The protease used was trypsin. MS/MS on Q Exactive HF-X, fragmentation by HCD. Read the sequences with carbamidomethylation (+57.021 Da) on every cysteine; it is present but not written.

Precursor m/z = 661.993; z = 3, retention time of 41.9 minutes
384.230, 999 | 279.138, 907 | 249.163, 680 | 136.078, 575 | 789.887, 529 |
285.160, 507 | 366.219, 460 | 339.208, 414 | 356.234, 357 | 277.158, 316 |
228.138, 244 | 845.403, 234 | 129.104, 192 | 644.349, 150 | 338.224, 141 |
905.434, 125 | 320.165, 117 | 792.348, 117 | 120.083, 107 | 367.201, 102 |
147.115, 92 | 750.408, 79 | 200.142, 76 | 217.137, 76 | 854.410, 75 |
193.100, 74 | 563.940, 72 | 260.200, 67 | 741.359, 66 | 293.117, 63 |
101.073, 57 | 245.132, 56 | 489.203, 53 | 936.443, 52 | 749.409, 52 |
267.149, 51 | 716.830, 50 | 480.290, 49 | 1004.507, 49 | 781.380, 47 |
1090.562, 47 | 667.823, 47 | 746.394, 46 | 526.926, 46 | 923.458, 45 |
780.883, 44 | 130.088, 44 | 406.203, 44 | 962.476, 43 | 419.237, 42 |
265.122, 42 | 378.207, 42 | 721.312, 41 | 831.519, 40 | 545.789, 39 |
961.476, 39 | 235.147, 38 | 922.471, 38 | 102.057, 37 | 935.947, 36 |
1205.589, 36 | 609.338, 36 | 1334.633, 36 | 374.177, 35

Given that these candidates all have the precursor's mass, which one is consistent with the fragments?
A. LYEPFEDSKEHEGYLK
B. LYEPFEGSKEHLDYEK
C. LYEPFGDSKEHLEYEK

Option A, LYEPFEDSKEHEGYLK. Matched b and y ions stand at 15 for A, 10 for B and 9 for C.

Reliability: high, 99%
Identified fragments:
102.057 → immonium E
120.083 → immonium F
129.104 → y_1-H2O
130.088 → y_1-NH3
136.078 → immonium Y
147.115 → y_1
249.163 → a_2
260.200 → y_2
277.158 → b_2
374.177 → int. EPF
378.207 → a_3
406.203 → b_3
480.290 → y_4
489.203 → int. PFED
526.926 → y_13+++
545.789 → y_9++
609.338 → y_5
667.823 → y_11++
741.359 → y_12++
746.394 → y_6
780.883 → y_13-H2O++
781.380 → y_13-NH3++
789.887 → y_13++
845.403 → y_14-H2O++
854.410 → y_14++
935.947 → y_15++
936.443 → y_15++ isotope
1090.562 → y_9
1205.589 → y_10
1334.633 → y_11